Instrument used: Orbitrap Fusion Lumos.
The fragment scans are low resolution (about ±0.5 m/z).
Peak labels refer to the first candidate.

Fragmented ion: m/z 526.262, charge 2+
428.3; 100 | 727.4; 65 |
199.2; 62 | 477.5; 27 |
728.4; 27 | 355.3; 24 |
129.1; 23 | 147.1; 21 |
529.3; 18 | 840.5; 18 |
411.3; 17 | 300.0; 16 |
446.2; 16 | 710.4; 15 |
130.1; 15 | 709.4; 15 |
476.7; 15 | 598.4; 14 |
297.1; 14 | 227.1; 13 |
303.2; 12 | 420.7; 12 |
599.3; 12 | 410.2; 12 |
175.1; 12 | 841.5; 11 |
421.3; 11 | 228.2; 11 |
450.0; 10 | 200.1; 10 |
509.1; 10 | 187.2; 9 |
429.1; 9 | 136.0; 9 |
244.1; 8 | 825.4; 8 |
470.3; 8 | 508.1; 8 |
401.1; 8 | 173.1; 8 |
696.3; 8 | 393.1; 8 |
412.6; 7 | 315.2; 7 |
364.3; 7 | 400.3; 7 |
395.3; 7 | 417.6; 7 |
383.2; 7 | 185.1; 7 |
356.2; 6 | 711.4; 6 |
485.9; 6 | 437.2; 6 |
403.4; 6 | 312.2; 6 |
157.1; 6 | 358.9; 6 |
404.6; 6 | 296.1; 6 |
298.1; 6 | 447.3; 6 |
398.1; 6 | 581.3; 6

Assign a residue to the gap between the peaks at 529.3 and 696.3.
Gap 167.0: serine (S) with phosphorylation, residue mass 167.0.

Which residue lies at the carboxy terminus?
Lysine, K.

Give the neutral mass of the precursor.
It comes to 1050.509 Da, via (m/z − 1.00728) × 2.

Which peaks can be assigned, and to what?
147.1 y1 +K | 303.2 y2 +R | 529.3 y4 +PE | 696.3 y5 +S[+79.9663] | 825.4 y6 +E | 227.1 b2 +II | 129.1 y1-18 | 598.4 y5-98 | 727.4 y6-98 | 364.3 y6-98^2 | 840.5 y7-98 | 199.2 a2 | 477.5 p-98^2 | 728.4 y6-98 isotope | 841.5 y7-98 isotope

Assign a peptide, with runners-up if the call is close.
IIES[+79.9663]PERK (99%)

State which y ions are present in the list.
y1, y2, y4, y5 and y6.